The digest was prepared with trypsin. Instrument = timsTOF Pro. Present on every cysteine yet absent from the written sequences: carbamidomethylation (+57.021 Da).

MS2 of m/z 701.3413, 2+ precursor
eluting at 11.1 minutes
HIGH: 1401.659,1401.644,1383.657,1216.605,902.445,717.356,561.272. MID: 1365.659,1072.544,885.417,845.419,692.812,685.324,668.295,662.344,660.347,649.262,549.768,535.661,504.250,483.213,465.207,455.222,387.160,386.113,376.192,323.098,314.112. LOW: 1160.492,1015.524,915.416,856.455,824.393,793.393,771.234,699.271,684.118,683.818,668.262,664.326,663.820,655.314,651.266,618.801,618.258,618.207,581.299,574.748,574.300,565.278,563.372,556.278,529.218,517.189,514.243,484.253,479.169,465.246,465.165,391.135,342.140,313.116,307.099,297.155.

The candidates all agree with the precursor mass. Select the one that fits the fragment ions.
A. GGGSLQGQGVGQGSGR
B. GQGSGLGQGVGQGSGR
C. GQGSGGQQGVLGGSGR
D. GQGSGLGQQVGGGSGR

B, that is, GQGSGLGQGVGQGSGR.

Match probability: 99%
Assignments: 376.192 y4 | 504.250 y5 | 561.272 y6 | 660.347 y7 | 717.356 y8 | 845.419 y9 | 902.445 y10 | 1015.524 y11 | 1072.544 y12 | 1216.605 y14 | 387.160 b5 | 685.324 b8 | 885.417 y10-17 | 663.820 y15-18^2+ | 664.326 y15-17^2+ | 313.116 b4-17 | 483.213 b6-17 | 668.295 b8-17 | 824.393 b10-17